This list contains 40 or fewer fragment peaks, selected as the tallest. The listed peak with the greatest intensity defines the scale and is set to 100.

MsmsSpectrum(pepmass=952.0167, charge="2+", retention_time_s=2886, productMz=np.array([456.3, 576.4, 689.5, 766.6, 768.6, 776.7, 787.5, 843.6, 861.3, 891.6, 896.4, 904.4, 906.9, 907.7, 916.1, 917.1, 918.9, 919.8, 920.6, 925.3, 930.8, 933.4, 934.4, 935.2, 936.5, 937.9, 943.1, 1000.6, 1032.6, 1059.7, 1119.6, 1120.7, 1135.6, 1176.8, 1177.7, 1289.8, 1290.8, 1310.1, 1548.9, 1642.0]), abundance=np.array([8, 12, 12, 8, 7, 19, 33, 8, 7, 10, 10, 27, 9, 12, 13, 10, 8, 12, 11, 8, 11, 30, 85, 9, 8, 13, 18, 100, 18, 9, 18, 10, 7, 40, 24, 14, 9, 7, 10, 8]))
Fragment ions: 456.3: b4, 576.4: y5, 689.5: y6, 766.6: b8-H2O, 843.6: a9, 904.4: y8, 943.1: precursor-H2O(2+), 1032.6: y9, 1119.6: y10, 1120.7: y10 isotope, 1176.8: y11, 1177.7: y11 isotope, 1289.8: y12, 1290.8: y12 isotope, 1548.9: y15, 1642.0: b16
Proposed sequence: QLLTSALGSQSQINTVSR, secure
Modifications: none; Monoisotopic mass: 1902.0171 Da; Mass error: +0.9 ppm; Protein's organism: Haloferax volcanii; Residues the ladder does not order: Q1-L3, S5-A6, S11-Q12, N14-V16, S17-R18

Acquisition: The material is from Haloferax volcanii. Digestion protease: trypsin. The peptide ions were fragmented by CID; the mass spectrometer was LTQ Orbitrap Velos. Fragment masses are of low resolution, good to about 0.5 m/z.